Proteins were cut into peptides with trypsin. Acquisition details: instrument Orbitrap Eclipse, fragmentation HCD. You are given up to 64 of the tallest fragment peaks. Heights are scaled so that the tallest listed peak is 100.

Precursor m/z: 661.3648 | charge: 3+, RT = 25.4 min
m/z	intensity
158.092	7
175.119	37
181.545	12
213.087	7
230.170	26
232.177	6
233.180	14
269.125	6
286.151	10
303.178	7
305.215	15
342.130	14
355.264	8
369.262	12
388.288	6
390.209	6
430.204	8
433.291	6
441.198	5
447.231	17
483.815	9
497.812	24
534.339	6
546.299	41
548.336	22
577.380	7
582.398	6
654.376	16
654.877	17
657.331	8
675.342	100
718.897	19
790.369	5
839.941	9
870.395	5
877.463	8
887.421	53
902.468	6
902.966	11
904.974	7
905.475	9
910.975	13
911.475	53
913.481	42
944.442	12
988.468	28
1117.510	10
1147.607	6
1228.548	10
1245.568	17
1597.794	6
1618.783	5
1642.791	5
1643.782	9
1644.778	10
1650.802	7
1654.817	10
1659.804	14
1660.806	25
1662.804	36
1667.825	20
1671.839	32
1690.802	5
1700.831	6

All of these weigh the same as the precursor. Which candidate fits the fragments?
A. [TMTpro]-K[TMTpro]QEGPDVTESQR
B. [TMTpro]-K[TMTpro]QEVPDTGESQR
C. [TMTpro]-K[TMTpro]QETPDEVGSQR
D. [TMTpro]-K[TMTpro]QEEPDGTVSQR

C, peptide [TMTpro]-K[TMTpro]QETPDEVGSQR. b and y ions matched to peaks: 9 for A, 9 for B, 17 for C and 9 for D.

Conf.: confident, 99%
Peak annotations: {"675.342": "y6", "887.421": "y8", "546.299": "y5", "175.119": "y1", "988.468": "y9", "497.812": "b3^2", "548.336": "b4^2", "718.897": "b7^2", "654.877": "b6^2 M+1", "1245.568": "y11", "447.231": "y4", "654.376": "b6^2", "305.215": "cleaved tag", "342.130": "int. PDE", "369.262": "b1^2", "1228.548": "y11-17", "286.151": "y2-17", "1117.510": "y10", "657.331": "y6-18", "430.204": "y4-17", "213.087": "int. PD", "303.178": "y2", "158.092": "y1-17", "433.291": "b2^2", "390.209": "y3", "870.395": "y8-17", "441.198": "int. PDEV", "790.369": "y7"}